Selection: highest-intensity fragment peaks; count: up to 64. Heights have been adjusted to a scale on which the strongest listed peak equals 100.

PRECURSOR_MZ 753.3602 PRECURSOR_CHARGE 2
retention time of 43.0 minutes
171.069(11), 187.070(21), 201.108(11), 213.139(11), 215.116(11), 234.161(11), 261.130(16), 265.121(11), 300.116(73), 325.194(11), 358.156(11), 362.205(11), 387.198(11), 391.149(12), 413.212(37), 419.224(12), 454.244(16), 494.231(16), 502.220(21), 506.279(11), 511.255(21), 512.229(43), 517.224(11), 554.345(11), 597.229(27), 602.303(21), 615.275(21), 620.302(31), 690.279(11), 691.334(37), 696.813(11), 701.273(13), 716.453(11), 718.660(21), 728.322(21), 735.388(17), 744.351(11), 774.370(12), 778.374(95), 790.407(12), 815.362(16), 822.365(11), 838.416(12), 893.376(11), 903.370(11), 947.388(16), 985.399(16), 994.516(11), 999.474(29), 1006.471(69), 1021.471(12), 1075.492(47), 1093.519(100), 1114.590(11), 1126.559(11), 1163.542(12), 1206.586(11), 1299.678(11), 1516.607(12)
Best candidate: [Acetyl]-AGEISDLSANSGGSAK
Confidence: 99%
Modified residues: acetylation on the N-terminus
Elemental formula: C60H100N18O27
Theoretical neutral mass: 1504.7005 Da
Matched intensity: 42%
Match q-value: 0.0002
Protein match: Sodium/potassium-transporting ATPase subunit gamma (Fxyd2, Q04646)
Neutral mass: 1504.706 Da
Peak assignments: 187.070 (int. GE), 300.116 (b3), 362.205 (y4), 419.224 (y5), 620.302 (y7), 691.334 (y8), 744.351 (parent-H2O++), 778.374 (y9), 1006.471 (y11), 1075.492 (y12-H2O), 1093.519 (y12), 1206.586 (y13)

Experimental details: The biological source of the sample is Mus musculus. Protease used: trypsin. Acquisition was done on TripleTOF 5600.